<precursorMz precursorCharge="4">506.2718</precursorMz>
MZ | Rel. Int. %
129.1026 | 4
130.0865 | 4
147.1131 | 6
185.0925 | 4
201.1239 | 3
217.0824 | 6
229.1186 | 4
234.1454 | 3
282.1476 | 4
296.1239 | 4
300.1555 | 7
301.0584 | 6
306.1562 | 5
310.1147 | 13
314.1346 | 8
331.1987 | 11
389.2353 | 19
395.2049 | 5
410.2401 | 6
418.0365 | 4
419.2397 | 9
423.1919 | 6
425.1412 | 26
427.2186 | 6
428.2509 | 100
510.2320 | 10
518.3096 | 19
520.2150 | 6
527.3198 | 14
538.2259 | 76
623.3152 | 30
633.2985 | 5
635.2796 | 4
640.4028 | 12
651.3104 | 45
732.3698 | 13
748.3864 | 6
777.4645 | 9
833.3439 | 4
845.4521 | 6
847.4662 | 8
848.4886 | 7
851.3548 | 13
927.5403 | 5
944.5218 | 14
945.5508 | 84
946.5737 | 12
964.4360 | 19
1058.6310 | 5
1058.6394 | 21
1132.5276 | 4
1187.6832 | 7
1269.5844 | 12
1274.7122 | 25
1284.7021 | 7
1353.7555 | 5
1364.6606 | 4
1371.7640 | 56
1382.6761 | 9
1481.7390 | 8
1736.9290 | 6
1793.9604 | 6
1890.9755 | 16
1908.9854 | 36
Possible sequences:
* IDGHDLPSELPAHLVPPSK, 99%
PTMs: none; Formula: C91H144N24O28; Explained intensity: 84%; Bonds covered: 16 of 18; Protein match: EH domain-containing protein 3 (LOC113499725, A0A7E5W7A8); Observed mass: 2021.058 Da
What each peak is: 129.1026 [y1-18], 130.0865 [y1-17], 147.1131 [y1], 185.0925 [int PS], 201.1239 [a2], 217.0824 [int SE], 229.1186 [b2], 234.1454 [y2], 282.1476 [int PPS], 296.1239 [int PSE-18], 306.1562 [int PAH], 310.1147 [int DGH], 314.1346 [int PSE], 331.1987 [y3], 389.2353 [y7(2+)], 410.2401 [y4-18], 419.2397 [int LPAH], 425.1412 [int DGHD], 427.2186 [int LPSE], 428.2509 [y4], 510.2320 [a5], 518.3096 [int PAHLV], 520.2150 [b5-18], 527.3198 [y5], 538.2259 [b5], 623.3152 [b12(2+)], 633.2985 [b6-18], 640.4028 [y6], 651.3104 [b6], 748.3864 [b14(2+)], 777.4645 [y7], 927.5403 [y9-18], 945.5508 [y9], 964.4360 [b9], 1058.6394 [y10], 1187.6832 [y11], 1274.7122 [y12], 1353.7555 [y13-18], 1364.6606 [b13-18], 1371.7640 [y13], 1382.6761 [b13], 1736.9290 [y16], 1793.9604 [y17], 1890.9755 [y18-18], 1908.9854 [y18]

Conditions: Species in the dataset: Spodoptera frugiperda and Trichoplusia ni. Recorded for this sample: strain: High Five; material: cells; extract: tryptic peptides, high pH reversed-phase prefractionated; method: MaxQuant Andromeda peak list, HCD FTMS. Enzymatic digestion was performed using trypsin. The peak lists were processed by MaxQuant, which moves fragments of known charge to their 1+ m/z.